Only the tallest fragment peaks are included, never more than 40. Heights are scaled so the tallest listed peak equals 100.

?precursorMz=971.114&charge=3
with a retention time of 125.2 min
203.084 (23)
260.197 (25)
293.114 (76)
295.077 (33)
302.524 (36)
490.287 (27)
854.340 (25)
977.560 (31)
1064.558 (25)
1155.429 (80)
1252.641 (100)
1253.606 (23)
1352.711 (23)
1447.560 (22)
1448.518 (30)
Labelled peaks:
260.197 y2+ +LK
490.287 y4+ +TE
1064.558 y10+
1252.641 y12+ +TS
295.077 b2+ +M[+15.9949]M[+15.9949]
854.340 b7+
1155.429 b10+ +DGE
203.084 AM internal
293.114 EY internal
First choice: M[+15.9949]M[+15.9949]PEYGLDGEYELVTSSTAAMLTELK
Confidence: 90%
Molecular formula: C125H199N27O46S3
Monoisotopic mass: 2910.3225 Da
Explained intensity: 72%
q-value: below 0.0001
Observed mass: 2910.320 Da

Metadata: Organism of origin: Microbacterium sp. Conditions of this sample: strain: HG3. Proteins were digested with trypsin. Spectrometer: Q Exactive HF.